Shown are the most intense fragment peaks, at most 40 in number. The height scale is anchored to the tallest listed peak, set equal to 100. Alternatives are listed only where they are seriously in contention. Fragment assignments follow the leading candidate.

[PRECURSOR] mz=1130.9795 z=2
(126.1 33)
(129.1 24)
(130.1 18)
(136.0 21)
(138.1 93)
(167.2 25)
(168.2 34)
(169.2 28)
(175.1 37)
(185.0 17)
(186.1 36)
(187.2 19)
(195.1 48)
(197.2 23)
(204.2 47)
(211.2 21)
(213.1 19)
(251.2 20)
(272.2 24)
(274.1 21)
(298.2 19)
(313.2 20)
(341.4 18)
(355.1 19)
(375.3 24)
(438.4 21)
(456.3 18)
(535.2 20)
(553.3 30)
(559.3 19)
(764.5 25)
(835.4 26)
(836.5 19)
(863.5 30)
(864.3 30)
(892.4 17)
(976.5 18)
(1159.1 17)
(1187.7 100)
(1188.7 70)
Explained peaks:
m/z 175.1: y1
m/z 375.3: y3
m/z 764.5: y6
m/z 195.1: b2
m/z 438.4: b5
m/z 553.3: b6
m/z 863.5: b8
m/z 976.5: b9
m/z 1187.7: y10-H3PO4
m/z 535.2: b6-H2O
m/z 167.2: a2
m/z 835.4: a8
m/z 136.0: imm(Y)
Hits:
#1 HGAGDDYFIPS(ph)QEFLEAER (near certain, 99%)
Mods: phosphorylation on S11
Monoisotopic mass: 2259.9474 Da
Precursor error: -1.3 ppm
Matched intensity: 36%
From protein: SPARC-like protein 1 (Sparcl1, P70663)
Residues: 343-361
Observed mass: 2259.944 Da

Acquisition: The sample originates from Mus musculus. The instrument used was Orbitrap Fusion Lumos. Fragment tolerance: 0.5 m/z.